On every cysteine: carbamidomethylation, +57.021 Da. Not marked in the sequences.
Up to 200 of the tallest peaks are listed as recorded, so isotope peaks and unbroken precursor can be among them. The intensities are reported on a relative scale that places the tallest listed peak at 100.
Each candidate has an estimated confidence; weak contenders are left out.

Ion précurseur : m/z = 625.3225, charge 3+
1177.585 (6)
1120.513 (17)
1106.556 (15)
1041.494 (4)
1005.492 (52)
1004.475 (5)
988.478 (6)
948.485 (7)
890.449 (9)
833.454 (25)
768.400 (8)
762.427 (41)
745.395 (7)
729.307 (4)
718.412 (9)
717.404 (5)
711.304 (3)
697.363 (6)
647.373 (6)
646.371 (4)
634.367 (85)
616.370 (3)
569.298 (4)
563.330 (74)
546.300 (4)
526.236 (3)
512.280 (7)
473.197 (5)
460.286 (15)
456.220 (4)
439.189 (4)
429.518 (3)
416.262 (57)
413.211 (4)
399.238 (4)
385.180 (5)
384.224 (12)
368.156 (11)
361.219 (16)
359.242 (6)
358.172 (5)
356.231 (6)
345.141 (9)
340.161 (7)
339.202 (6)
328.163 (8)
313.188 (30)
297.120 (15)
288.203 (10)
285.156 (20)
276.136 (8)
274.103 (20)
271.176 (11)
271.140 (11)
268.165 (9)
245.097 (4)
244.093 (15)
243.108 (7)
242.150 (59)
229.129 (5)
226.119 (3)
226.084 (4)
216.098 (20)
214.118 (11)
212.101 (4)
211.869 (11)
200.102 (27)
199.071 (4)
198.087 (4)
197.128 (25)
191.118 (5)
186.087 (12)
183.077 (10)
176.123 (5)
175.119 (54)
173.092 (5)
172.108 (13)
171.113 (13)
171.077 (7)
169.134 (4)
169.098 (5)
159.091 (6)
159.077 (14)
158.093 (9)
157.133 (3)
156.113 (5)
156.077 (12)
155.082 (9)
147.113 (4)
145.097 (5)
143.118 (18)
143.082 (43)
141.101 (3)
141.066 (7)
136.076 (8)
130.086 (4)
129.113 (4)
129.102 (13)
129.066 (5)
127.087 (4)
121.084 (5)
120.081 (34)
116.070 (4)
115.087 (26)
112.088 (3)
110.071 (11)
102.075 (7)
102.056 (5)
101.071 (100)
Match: AAVAAQGGAATGDAQAFGALR
Confidence: high, 99%
Theoretical neutral mass: 1872.9442 Da; Precursor mass error: +0.8 ppm; Intensity explained: 69%; Bond coverage: 17 of 20; Observed mass: 1872.946 Da; Order not shown by the fragments: G8-A9, T11-G12
Assignments: 101.071 imm(Q); 102.075 imm(Q) isotope; 112.088 imm(R-NH3); 115.087 a2; 120.081 imm(F); 121.084 imm(F) isotope; 129.066 internal GA; 129.113 imm(R); 141.066 internal TG-H2O; 143.082 b2; 143.118 internal AV-CO; 145.097 internal AT-CO; 155.082 internal AT-H2O; 158.093 y1-NH3; 159.077 internal TG; 171.113 internal AV; 172.108 internal AQ-CO; 173.092 internal AT; 175.119 y1; 176.123 y1 isotope; 186.087 internal QG; 200.102 internal AQ; 242.150 b3; 243.108 internal QGG; 244.093 internal GDA; 245.097 internal GDA isotope; 271.140 internal AAQ; 271.176 y2-NH3; 274.103 internal TGD; 276.136 internal AFG; 288.203 y2; 313.188 b4; 328.163 internal AAQG; 345.141 internal ATGD; 356.231 a5; 359.242 y3; 384.224 b5; 399.238 y4-NH3; 416.262 y4; 512.280 b6; 546.300 y5-NH3; 563.330 y5; 569.298 b7; 634.367 y6; 697.363 b9; 745.395 y7-NH3; 762.427 y7; 768.400 b10; 833.454 y8; 948.485 y9; 988.478 y10-NH3; 1041.494 b13; 1106.556 y11; 1177.585 y12

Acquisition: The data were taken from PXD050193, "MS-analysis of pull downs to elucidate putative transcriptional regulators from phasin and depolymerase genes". Source species: Cupriavidus necator H16. Recorded for this sample: strain: Re2058/pCB113 (derived from H16); material: promoter pull-down eluate from crude protein extract; medium: mineral salts medium with canola oil and urea; treatment: promoter DNA pull-down. Proteins were subjected to digestion with trypsin. What were the spectra measured on? Q Exactive HF. Fragment peaks have been charge-reduced to 1+ wherever their charge could be determined.